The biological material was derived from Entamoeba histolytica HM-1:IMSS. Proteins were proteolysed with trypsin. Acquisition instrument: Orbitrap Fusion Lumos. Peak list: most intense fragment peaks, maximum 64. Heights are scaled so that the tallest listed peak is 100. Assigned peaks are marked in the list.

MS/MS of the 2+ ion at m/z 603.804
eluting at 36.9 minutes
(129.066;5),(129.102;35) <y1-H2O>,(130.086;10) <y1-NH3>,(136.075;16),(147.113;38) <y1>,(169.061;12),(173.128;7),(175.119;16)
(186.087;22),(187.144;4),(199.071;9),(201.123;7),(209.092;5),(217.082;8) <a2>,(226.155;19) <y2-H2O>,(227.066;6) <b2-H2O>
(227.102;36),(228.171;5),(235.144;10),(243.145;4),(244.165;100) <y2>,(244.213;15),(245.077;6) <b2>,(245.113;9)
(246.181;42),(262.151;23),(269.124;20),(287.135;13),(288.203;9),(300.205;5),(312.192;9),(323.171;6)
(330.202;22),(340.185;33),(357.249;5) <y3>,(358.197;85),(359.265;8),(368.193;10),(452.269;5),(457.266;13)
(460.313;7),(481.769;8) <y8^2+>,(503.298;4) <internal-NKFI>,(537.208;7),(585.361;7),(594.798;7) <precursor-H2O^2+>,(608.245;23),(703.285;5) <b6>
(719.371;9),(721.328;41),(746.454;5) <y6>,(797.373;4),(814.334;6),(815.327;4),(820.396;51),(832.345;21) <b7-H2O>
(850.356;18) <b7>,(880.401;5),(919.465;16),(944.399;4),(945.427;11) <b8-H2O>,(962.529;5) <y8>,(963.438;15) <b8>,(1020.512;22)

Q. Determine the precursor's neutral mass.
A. M = (m/z − 1.00728) × 2 = 1205.593 Da.

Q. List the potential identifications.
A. EDSENKFIPK
Confidence: 0.99

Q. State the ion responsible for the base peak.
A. The annotation at m/z 244.165 is y2, which stands for the last 2 residues (PK), charge 1+.

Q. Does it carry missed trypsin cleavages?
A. Cleavage did not occur after K6; the total is 1.

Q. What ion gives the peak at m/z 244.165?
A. That peak, m/z 244.165, is y2: the last 2 residues (PK), charge 1+.

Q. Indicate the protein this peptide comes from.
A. Pyruvate, phosphate dikinase (PPDK, P37213), residues 787 to 796; it is shared, with other genes numbering 1.